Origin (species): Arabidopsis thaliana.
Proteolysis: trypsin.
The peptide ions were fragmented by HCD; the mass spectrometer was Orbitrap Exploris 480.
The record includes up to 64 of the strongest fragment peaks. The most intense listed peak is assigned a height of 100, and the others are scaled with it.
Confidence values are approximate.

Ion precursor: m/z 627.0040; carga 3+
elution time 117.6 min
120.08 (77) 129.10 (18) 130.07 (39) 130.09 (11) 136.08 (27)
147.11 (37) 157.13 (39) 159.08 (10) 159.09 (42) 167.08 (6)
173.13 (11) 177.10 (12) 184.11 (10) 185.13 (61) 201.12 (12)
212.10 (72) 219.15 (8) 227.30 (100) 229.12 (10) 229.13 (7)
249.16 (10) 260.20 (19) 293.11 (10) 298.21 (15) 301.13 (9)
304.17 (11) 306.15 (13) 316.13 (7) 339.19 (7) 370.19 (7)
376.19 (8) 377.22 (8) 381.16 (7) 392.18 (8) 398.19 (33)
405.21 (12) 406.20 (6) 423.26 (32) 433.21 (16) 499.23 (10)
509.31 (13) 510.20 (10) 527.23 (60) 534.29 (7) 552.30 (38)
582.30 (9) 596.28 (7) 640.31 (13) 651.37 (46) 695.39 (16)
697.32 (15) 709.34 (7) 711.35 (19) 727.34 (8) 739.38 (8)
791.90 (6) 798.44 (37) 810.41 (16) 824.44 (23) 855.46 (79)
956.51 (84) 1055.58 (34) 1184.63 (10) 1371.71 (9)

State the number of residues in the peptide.
16 residues long.

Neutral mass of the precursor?
1877.990 Da, obtained as 3 × (m/z − 1.00728).

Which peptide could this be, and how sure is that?
LAIPNWEVTGFVEYIK
Conf.: near certain, 99%

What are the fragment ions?
y8: 956.51
y7: 855.46
imm(F): 120.08
int(PN): 212.10
b2: 185.13
int(PNWE): 527.23
y5: 651.37
imm(W): 159.09
a2: 157.13
y4: 552.30
y6: 798.44
y1: 147.11
y9: 1055.58
int(PNW): 398.19
y3: 423.26
imm(Y): 136.08
b7: 824.44
y2: 260.20
y1-H2O: 129.10
int(GFVE): 433.21
b6: 695.39
b3: 298.21
b5: 509.31
int(TGF): 306.15
int(VTGF): 405.21
int(VT): 201.12
y1-NH3: 130.09
int(VT-CO): 173.13
int(GFV): 304.17
int(TG): 159.08
int(PN-CO): 184.11
y10: 1184.63
int(EV): 229.12
int(EY): 293.11
int(NW): 301.13
int(VEY): 392.18
int(PNWEVT): 727.34
int(FVE): 376.19
int(WE): 316.13
y4-H2O: 534.29
int(EYI): 406.20

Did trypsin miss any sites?
No.

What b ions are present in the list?
b2, b3, b5, b6 and b7.

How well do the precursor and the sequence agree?
The deviation from the calculated m/z of 627.0049 is -1.4 ppm.

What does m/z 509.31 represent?
Assignment for m/z 509.31: b5, i.e. the first 5 residues (LAIPN), charge 1+.